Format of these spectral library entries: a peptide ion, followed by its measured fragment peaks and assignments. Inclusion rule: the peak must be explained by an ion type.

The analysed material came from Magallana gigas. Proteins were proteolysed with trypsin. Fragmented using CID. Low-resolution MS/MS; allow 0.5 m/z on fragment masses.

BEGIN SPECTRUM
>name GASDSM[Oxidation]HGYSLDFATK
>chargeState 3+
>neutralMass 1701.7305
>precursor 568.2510
m/z (Th),Relative intensity,label
461.54,0.10,b9 2+
525.75,0.33,y14 3+
549.59,0.20,y15 3+
686.89,0.19,y12 2+
744.48,0.42,y13 2+
779.00,0.13,b15 2+ or y14-H2O 2+
781.59,0.10,y7
787.97,1.00,y14 2+
END SPECTRUM
Assignment confidence: secure, 99%

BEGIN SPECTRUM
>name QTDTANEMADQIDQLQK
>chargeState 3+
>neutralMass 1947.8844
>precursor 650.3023
m/z (Th),Relative intensity,label
388.24,0.15,y3
481.85,0.11,b9 2+
516.29,0.15,y4
631.37,0.70,y5
659.97,0.31,y11 2+ or b12 2+
717.23,0.14,b13 2+ or y12 2+
743.34,0.12,y13-H2O 2+ or b7-NH3
772.40,0.10,b14-H2O 2+
781.24,0.22,b14 2+
837.86,0.51,b15 2+
891.28,0.13,b8
901.84,1.00,b16 2+
944.37,0.08,b9-H2O
962.36,0.17,b9
1205.41,0.09,b11
1318.51,0.10,b12
END SPECTRUM
Assignment confidence: secure, 99%

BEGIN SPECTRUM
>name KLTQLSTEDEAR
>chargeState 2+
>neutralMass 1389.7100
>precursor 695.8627
m/z (Th),Relative intensity,label
246.35,0.21,y2
375.37,0.24,y3
454.37,0.07,b4-NH3
490.36,0.12,y4
556.48,0.04,a5
584.43,0.10,b5
619.42,0.07,y5
687.23,1.00,precursor-H2O 2+
720.40,0.13,y6
721.43,0.07,y6 M+1
772.47,0.04,b7
807.50,0.69,y7
808.40,0.12,y7 M+1
901.51,0.12,b8
920.43,0.30,y8
921.56,0.20,y8 M+1
999.63,0.04,b9-NH3
1016.55,0.26,b9
1017.59,0.09,b9 M+1
1030.65,0.07,y9-H2O
1031.53,0.13,y9-NH3
1048.54,0.09,y9
1049.69,0.07,y9 M+1
1145.62,0.29,b10
1146.56,0.12,b10 M+1
1149.59,0.55,y10
1150.60,0.24,y10 M+1
1262.55,0.19,y11
1263.71,0.19,y11 M+1
END SPECTRUM
Assignment confidence: secure, 99%